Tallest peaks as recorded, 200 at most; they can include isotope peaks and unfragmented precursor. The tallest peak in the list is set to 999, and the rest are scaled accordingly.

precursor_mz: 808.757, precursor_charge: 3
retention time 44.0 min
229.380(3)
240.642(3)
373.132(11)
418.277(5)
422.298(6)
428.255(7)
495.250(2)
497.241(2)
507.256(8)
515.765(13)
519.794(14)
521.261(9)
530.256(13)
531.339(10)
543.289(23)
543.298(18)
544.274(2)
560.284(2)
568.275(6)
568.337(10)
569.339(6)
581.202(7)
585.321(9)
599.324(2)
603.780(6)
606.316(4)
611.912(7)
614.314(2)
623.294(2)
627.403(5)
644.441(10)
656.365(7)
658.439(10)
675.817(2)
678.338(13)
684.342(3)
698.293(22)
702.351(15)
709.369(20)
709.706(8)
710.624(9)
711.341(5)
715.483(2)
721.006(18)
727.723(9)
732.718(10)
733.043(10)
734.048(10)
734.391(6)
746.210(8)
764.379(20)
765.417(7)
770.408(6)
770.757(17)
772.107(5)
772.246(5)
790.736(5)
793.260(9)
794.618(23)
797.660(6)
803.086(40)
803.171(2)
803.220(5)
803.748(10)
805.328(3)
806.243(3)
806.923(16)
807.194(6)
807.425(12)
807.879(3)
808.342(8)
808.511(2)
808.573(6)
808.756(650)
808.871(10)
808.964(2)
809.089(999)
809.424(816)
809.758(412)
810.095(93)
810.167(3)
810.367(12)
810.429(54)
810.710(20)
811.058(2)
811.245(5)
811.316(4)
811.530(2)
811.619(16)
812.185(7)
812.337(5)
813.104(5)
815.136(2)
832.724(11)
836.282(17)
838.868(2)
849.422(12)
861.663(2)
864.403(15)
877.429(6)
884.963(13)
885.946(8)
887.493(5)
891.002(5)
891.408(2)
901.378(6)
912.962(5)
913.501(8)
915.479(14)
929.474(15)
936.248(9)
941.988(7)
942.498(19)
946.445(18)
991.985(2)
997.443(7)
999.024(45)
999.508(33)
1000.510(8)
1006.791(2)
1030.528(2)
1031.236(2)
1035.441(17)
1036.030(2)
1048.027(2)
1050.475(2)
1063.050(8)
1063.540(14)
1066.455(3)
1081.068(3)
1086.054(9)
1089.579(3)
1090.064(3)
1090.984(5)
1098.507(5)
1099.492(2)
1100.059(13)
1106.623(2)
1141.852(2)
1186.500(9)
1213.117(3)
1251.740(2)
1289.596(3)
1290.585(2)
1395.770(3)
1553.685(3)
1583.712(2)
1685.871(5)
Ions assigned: y4 418.277, y6 644.441, y7 715.483, y8²⁺ 422.298, y10²⁺ 568.337, y16²⁺ 849.422, y17²⁺ 884.963, y19²⁺ 999.024, y20²⁺ 1063.050, b4 428.255, b5 543.289, b6 656.365, b9 929.474, b10 1030.528, b10²⁺ 515.765, b13 1289.596, y6-NH3 627.403, y21-H2O²⁺ 1089.579, y21-NH3²⁺ 1090.064, b10-NH3²⁺ 507.256, prec-NH3³⁺ 803.086
Proposed sequence: DLAKDIASDTSGDYEKALLSLAK
ID confidence: 90%
Runners-up: none
Modifications: none; Monoisotopic mass: 2423.2431 Da; Backbone bonds with an ion: 12 of 22; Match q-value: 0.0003; Precursor neutral mass: 2423.249 Da; Order taken from the database: D1-A3, S8-D9, S11-D13, Y14-E15, S20-K23

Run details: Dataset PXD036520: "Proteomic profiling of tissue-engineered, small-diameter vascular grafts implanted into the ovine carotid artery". Origin (species): Ovis aries. Digested with trypsin. The mass spectrometer was timsTOF Pro.